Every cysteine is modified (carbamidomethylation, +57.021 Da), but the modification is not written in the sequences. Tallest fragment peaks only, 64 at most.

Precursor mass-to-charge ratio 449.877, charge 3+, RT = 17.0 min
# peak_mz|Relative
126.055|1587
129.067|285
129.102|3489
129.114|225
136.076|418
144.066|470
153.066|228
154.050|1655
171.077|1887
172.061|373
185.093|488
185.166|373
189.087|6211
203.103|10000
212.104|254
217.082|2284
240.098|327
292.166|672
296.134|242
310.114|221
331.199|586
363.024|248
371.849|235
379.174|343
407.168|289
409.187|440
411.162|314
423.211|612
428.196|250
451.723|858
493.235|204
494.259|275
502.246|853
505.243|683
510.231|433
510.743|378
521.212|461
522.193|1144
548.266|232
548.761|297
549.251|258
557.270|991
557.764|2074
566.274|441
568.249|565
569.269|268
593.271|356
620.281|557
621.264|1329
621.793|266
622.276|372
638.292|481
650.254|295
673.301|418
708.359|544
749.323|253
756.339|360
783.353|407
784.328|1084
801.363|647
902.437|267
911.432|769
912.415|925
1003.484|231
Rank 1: SEQTGHDVYKPS - firm
Calculated mass: 1346.6103 Da
Backbone bonds with an ion: 9 of 11
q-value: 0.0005
Protein match: Aspergillopepsin-1 (pepA, Q06902)
Species: Aspergillus oryzae
Order not shown by the fragments: S1-E2, D7-V8
Fragment matches:
immonium Y: 136.076
y2-18: 185.093
a2: 189.087
y2: 203.103
b2: 217.082
internal-YK: 292.166
internal-TGH: 296.134
internal-GHD: 310.114
y3: 331.199
internal-TGHD: 411.162
y7^2: 423.211
y8^2: 451.723
y9-18^2: 493.235
y4: 494.259
y9^2: 502.246
y10-18^2: 557.270
y10-17^2: 557.764
y10^2: 566.274
b11^2: 621.793
y11-17^2: 622.276
y6: 708.359
y8: 902.437
y9: 1003.484

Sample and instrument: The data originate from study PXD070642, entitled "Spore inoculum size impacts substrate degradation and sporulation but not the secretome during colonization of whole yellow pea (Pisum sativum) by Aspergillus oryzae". Species in the dataset: Lathyrus oleraceus and Aspergillus oryzae RIB40. The study asks how spore inoculum size affects solid-state fermentation of whole yellow pea by Aspergillus oryzae, grown for 7 days. Aqueous extracts of colonized peas from different inoculum sizes were compared by secretome proteomics, alongside enzyme assays, colonization, biomass loss and sporulation. Sample details: material: aqueous extract of colonized pea; time: 7 days; medium: whole yellow pea (solid-state fermentation). The protease used was trypsin. Data acquired on Orbitrap Exploris 480.